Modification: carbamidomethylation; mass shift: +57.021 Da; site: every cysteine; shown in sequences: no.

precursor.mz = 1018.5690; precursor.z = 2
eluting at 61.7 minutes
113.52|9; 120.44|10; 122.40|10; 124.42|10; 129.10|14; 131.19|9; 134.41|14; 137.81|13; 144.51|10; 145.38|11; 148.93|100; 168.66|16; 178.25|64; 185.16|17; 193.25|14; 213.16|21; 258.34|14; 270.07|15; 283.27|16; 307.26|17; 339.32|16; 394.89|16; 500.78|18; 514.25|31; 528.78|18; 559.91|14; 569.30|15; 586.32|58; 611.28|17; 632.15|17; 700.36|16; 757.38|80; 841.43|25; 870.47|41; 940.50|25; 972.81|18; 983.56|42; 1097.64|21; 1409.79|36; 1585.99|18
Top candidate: VLADDIAELILIGNPDNIK
Conf.: 99%
Runners-up: none found
Modifications: none
Molecular formula: C91H154N22O30
Theoretical neutral mass: 2035.1201 Da
Backbone bonds with an ion: 9 of 18
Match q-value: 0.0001
Peak labels:
113.52|9 = n/a; 120.44|10 = n/a; 122.40|10 = n/a; 124.42|10 = n/a; 129.10|14 = y1-H2O; 131.19|9 = n/a; 134.41|14 = n/a; 137.81|13 = n/a; 144.51|10 = n/a; 145.38|11 = n/a; 148.93|100 = n/a; 168.66|16 = n/a; 178.25|64 = n/a; 185.16|17 = a2; 193.25|14 = n/a; 213.16|21 = b2; 258.34|14 = n/a; 270.07|15 = n/a; 283.27|16 = n/a; 307.26|17 = n/a; 339.32|16 = n/a; 394.89|16 = n/a; 500.78|18 = n/a; 514.25|31 = b5; 528.78|18 = n/a; 559.91|14 = n/a; 569.30|15 = y5-NH3; 586.32|58 = y5; 611.28|17 = n/a; 632.15|17 = n/a; 700.36|16 = y6; 757.38|80 = y7; 841.43|25 = n/a; 870.47|41 = y8; 940.50|25 = b9; 972.81|18 = n/a; 983.56|42 = y9; 1097.64|21 = n/a; 1409.79|36 = y13; 1585.99|18 = n/a

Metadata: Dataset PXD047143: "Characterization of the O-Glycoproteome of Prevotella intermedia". The sample originates from Prevotella intermedia ATCC 25611 = DSM 20706. Experimental condition: strain: ATCC 25611. Protease for the digest: trypsin. Instrument = Orbitrap Fusion Lumos.